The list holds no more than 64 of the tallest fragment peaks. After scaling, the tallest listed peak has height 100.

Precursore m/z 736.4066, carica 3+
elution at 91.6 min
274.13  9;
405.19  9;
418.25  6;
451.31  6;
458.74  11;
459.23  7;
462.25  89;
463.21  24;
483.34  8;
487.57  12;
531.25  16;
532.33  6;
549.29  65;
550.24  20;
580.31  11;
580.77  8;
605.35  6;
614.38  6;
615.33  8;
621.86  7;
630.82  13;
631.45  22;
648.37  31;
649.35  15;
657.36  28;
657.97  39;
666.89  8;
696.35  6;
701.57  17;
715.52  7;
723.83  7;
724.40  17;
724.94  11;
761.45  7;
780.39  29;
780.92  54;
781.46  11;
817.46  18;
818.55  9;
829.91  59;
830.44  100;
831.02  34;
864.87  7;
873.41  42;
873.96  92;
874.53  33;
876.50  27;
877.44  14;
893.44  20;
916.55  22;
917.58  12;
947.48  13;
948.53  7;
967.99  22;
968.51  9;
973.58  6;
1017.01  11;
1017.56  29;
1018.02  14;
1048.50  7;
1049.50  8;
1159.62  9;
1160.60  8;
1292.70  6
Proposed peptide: [TMTpro]-LLTGQVGGETADLVSGMVR (99%)
Mods: a TMTpro tag on the N-terminus
Calculated mass: 2206.1952 Da
Share of listed intensity explained: 62%
Bond coverage: 14 of 18
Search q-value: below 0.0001
From protein: ATP synthase subunit delta (atpH, A0A291QG59)
Position in protein: 70-88
Order taken from the database: L2-Q5, G8-E9
Matched peaks: 274.13 [y2]; 405.19 [y3]; 418.25 [b1]; 462.25 [y4]; 463.21 [y4 13C]; 531.25 [y5-18 or b2]; 549.29 [y5]; 550.24 [y5 13C]; 580.31 [b9(2+) or y11-18(2+)]; 614.38 [b3-18]; 621.86 [b10-18(2+)]; 630.82 [b10(2+)]; 648.37 [y6]; 649.35 [y6 13C]; 657.36 [b11-18(2+)]; 696.35 [y14(2+)]; 723.83 [b12(2+)]; 761.45 [y7]; 780.92 [b13(2+)]; 817.46 [b5]; 818.55 [b5 13C]; 830.44 [b14(2+)]; 873.96 [b15(2+)]; 876.50 [y8]; 877.44 [y8 13C]; 916.55 [b6]; 917.58 [b6 13C]; 947.48 [y9]; 948.53 [y9 13C]; 967.99 [b17(2+)]; 973.58 [b7]; 1017.01 [b18(2+)]; 1048.50 [y10]; 1159.62 [b9]; 1160.60 [b9 13C]

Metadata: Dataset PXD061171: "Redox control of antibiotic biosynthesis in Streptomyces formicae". The specimen is from Streptomyces formicae. Sample details: material: whole-cell biomass; medium: SFM agar; time: 5 days growth. Protease: trypsin. Peptides were fragmented with CID and the spectra were recorded on Orbitrap Eclipse. Low-resolution MS/MS; allow 0.5 m/z on fragment masses.